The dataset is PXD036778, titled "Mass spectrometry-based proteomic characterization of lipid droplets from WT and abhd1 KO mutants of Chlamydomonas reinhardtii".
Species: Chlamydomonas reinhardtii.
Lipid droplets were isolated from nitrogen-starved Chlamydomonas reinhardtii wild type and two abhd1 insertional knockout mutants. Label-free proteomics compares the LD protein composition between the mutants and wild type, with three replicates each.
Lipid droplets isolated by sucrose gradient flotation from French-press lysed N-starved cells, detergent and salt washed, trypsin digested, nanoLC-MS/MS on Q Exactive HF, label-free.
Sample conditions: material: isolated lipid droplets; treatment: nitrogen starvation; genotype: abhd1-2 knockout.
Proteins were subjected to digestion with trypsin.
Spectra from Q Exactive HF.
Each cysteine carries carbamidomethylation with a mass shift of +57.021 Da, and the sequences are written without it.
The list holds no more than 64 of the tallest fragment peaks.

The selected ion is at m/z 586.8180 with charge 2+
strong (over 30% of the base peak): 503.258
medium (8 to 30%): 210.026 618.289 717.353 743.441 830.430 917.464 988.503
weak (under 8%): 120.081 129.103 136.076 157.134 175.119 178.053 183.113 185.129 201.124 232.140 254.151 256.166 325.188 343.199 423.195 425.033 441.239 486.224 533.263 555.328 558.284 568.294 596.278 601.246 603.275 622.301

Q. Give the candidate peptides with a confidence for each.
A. LAASLVDPSSGR (0.99)

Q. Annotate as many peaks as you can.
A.
157.134 → a2
175.119 → y1
183.113 → int. SL-H2O
185.129 → b2
201.124 → int. SL
232.140 → y2
256.166 → b3
325.188 → b4-H2O
343.199 → b4
503.258 → y5
618.289 → y6
717.353 → y7
830.430 → y8
917.464 → y9
988.503 → y10

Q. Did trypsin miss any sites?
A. Zero.

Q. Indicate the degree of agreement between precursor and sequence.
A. The expected m/z is 586.8171, making the error +1.5 ppm.

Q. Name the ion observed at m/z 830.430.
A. The signal at m/z 830.430 corresponds to y8, namely the last 8 residues (LVDPSSGR), charge 1+.